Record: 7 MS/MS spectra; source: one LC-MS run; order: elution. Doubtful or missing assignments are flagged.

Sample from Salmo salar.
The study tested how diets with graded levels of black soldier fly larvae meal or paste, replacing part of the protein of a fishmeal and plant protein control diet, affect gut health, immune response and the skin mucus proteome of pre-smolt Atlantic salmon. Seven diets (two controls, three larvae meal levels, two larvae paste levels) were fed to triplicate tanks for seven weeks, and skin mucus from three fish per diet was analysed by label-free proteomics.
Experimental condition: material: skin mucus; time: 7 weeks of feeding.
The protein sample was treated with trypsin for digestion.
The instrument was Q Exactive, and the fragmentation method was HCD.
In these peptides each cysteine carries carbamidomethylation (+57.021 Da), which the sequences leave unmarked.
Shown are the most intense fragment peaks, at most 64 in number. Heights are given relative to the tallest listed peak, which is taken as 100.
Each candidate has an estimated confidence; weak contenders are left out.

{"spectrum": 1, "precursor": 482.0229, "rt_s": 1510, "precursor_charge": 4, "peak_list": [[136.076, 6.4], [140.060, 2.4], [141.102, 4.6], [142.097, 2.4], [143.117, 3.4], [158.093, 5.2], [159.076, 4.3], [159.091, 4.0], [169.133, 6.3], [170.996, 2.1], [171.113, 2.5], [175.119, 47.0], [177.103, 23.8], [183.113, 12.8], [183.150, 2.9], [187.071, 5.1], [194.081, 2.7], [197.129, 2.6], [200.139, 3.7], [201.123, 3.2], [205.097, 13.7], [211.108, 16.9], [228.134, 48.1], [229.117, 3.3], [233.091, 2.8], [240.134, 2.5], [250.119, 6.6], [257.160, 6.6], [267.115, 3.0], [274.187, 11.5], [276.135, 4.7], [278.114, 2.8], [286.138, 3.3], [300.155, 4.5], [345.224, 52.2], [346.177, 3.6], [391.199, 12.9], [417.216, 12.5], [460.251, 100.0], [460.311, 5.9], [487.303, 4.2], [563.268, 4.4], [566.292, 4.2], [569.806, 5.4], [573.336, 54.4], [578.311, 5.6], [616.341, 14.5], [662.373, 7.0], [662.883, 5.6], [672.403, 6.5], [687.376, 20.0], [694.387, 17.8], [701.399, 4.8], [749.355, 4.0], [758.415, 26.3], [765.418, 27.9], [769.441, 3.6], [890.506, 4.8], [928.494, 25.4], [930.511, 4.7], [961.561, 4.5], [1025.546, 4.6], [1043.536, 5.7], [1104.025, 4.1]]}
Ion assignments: 175.12: y1 +R, 274.19: y2 +V, 345.22: y3 +A, 460.25: y4 +D, 573.34: y5 +I, 672.40: y6 +V, 228.13: b2 +LN, 391.20: b3 +Y, 930.51: b8, 578.31: b11²⁺ +GPA, 158.09: y1-NH3, 257.16: y2-NH3, 211.11: b2-NH3, 701.40: b6-NH3, 200.14: a2, 143.12: internal AV-CO, 159.08: internal DA-CO, 169.13: internal PV-CO, 171.11: internal AV, 187.07: internal DA, 197.13: internal PV, 201.12: internal ID-CO, 229.12: internal ID, 250.12: internal NY-CO, 278.11: internal NY, 286.14: internal DAV, 300.16: internal IDA, 136.08: imm(Y)
Best match: LNYAKKPDGPAPVIDAVR picked at isotope +1
Match probability: 99%
PTMs: none; Molecular formula: C87H142N24O25; Backbone bonds with an ion: 10 of 17; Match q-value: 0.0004; Order taken from the database: L1-N2, A4-D8, G9-A11

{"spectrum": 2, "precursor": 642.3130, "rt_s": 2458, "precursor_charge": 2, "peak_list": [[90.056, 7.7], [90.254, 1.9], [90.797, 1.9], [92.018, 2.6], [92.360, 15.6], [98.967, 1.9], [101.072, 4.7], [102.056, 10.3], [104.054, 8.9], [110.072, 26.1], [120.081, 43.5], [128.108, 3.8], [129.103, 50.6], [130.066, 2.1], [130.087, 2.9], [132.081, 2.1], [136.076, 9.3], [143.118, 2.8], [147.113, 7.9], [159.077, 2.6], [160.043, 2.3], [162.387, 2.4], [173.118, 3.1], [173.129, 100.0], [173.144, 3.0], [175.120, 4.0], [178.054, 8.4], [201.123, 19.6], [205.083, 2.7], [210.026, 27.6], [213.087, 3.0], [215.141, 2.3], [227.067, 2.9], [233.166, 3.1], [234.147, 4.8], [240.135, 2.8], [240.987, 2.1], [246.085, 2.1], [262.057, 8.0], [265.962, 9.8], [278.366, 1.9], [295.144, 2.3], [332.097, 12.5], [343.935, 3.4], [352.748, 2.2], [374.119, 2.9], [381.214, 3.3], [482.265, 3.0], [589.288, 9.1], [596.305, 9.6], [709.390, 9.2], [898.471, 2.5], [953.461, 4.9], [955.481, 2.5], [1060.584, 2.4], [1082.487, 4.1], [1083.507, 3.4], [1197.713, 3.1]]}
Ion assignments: 147.11: y1 +K, 234.15: y2 +S, 381.21: y3 +F, 482.27: y4 +T, 596.31: y5 +N, 709.39: y6 +I, 953.46: y8 +DE, 201.12: b2 +SL, 129.10: y1-H2O, 130.09: y1-NH3, 589.29: y10-H2O²⁺, 173.13: a2, 374.12: internal EDE, 102.06: imm(E), 120.08: imm(F)
Best match: SLEDEINTFSK picked at isotope +1
Match probability: 99%
PTMs: none; Molecular formula: C55H87N13O22; Backbone bonds with an ion: 8 of 10; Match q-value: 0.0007; Order taken from the database: S1-L2, D4-E5

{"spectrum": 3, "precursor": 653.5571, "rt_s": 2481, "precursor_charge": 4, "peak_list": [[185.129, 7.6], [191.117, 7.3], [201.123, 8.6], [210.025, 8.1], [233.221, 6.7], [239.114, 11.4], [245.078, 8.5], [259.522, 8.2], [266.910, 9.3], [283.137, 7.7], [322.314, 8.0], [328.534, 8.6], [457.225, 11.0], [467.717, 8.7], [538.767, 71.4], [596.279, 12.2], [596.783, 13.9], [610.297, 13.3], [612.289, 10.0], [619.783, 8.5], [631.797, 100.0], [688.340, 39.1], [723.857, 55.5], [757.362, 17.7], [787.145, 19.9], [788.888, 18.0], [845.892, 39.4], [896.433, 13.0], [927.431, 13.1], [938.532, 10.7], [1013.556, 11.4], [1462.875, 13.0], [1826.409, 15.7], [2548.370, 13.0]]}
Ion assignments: 610.30: y5, 538.77: y8²⁺ +YFR, 596.28: y9²⁺ +D, 631.80: y10²⁺ +A, 688.34: y11²⁺ +I, 723.86: y12²⁺ +A, 845.89: y14²⁺ +DE, 927.43: y15²⁺ +Y, 757.36: b7, 896.43: y7-NH3, 191.12: a2, 185.13: internal AI, 239.11: internal TH, 245.08: internal DE, 596.78: y9²⁺ iso1
Best match: AFTHTAQYDEAIADYFRGQYSR picked at isotope +1
Match probability: 90%
PTMs: none; Molecular formula: C117H164N32O37; Backbone bonds with an ion: 8 of 21; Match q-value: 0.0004; Order taken from the database: A1-Q7, D9-E10, Y15-R17, G18-R22

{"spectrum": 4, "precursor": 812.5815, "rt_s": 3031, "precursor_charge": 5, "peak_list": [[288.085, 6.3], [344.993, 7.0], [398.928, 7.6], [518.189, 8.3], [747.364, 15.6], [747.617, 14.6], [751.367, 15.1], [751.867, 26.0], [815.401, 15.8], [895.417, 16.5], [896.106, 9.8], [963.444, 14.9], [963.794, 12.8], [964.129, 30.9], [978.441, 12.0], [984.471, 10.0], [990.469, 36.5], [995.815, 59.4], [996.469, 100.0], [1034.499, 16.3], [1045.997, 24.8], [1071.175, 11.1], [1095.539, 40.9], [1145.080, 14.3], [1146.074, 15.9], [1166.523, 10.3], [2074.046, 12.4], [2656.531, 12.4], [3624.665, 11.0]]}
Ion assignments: 751.37: y12²⁺, 815.40: y13²⁺ +K, 895.42: y14²⁺ +C, 1046.00: y17²⁺ +TSL, 1095.54: y18²⁺ +V, 1145.08: y19²⁺ +V, 963.44: y24³⁺, 995.82: y25³⁺ +P, 518.19: b5-H2O, 751.87: y12²⁺ iso1
Best match: TFDGDFFQLPSTCNHVVTSLCKSSYEAFNIQMRR picked at isotope +3
Match probability: 30%
Could also be: TFDGDFFQLPSTCN(+0.98)HVVTSLCKSSYEAFNIQMRR picked at isotope +2, 20%; TFDGDFFQ(+0.98)LPSTCNHVVTSLCKSSYEAFNIQMRR picked at isotope +2, 5%

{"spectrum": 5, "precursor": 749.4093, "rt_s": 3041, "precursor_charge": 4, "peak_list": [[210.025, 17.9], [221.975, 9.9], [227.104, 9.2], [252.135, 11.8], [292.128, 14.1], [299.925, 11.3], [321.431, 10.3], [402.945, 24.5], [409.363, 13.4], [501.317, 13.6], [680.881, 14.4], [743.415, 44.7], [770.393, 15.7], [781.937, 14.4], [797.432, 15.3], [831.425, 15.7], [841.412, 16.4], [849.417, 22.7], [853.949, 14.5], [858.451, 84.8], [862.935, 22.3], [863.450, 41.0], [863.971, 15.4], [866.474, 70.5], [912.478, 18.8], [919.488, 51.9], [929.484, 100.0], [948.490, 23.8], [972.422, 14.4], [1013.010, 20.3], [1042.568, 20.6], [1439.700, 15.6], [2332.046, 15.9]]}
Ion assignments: 501.32: y4, 743.42: y7 +GNA, 858.45: y8 +D, 929.48: y9 +A, 1042.57: y10 +L, 849.42: b8, 862.94: b16²⁺, 919.49: b17²⁺ +L, 831.43: b24³⁺, 841.41: y8-NH3, 853.95: b16-H2O²⁺
Best match: GTTCSKTIKLFLGTSELILADGNAQVVR picked at isotope +2
Match probability: 90%
PTMs: only the fixed ones; Molecular formula: C130H222N36O42S; Backbone bonds with an ion: 8 of 27; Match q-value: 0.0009; Order taken from the database: G1-I8, K9-E16, G22-A24, Q25-R28

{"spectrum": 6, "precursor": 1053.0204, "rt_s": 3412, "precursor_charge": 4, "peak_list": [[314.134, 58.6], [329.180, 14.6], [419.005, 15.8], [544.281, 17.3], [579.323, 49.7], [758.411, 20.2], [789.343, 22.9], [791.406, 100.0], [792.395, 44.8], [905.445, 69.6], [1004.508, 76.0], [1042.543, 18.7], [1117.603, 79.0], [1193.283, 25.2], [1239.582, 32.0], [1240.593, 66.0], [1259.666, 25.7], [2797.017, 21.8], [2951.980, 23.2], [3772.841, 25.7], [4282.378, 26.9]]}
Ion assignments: 579.32: y5, 791.41: y7 +PD, 905.45: y8 +N, 1004.51: y9 +V, 1117.60: y10 +I, 789.34: b7, 314.13: internal PDT
Best match: IRSDSDDGTGNVQYSLTGVGASKYPFN(+0.98)LFIVNPDTGFVR picked at isotope +1
Match probability: 30%
Could also be: IRSDSDDGTGN(+0.98)VQYSLTGVGASKYPFNLFIVNPDTGFVR picked at isotope +1, 15%; IRSDSDDGTGNVQYSLTGVGASKYPFNLFIVNPDTGFVR picked at isotope +2, 5%; IRSDSDDGTGNVQ(+0.98)YSLTGVGASKYPFNLFIVNPDTGFVR picked at isotope +1, 5%

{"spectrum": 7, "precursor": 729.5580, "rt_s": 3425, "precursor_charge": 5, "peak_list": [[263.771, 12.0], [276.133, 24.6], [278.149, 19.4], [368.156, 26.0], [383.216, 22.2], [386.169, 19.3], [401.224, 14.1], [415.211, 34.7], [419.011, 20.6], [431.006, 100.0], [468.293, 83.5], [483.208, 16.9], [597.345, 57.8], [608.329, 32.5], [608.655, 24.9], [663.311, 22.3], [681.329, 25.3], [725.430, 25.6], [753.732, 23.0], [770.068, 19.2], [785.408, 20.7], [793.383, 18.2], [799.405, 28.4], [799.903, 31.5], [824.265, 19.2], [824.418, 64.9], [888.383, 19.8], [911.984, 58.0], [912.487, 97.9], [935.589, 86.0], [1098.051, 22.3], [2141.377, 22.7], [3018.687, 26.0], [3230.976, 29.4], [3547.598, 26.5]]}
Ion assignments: 383.22: y3 +HAR, 597.35: y5 +TI, 725.43: y6 +K, 935.59: y8 +PL, 468.29: y8²⁺, 799.41: y13²⁺, 911.98: y15²⁺ +PK, 608.33: y15³⁺, 1098.05: y18²⁺ +AWD, 386.17: b4, 681.33: b7 +PPT, 368.16: b4-H2O, 663.31: b7-H2O, 276.13: internal FQ, 799.90: y13²⁺ iso1, 912.49: y15²⁺ iso1
Best match: QGAEPPTFTGWFQAWDPKMWETDPLKTIHAR picked at isotope +2
Match probability: 85%
PTMs: none; Molecular formula: C169H241N43O46S; Backbone bonds with an ion: 9 of 30; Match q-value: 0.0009; Order taken from the database: Q1-E4, P5-T7, F8-Q13, A14-D16, P17-K18, M19-D23, P24-L25, T27-I28, H29-R31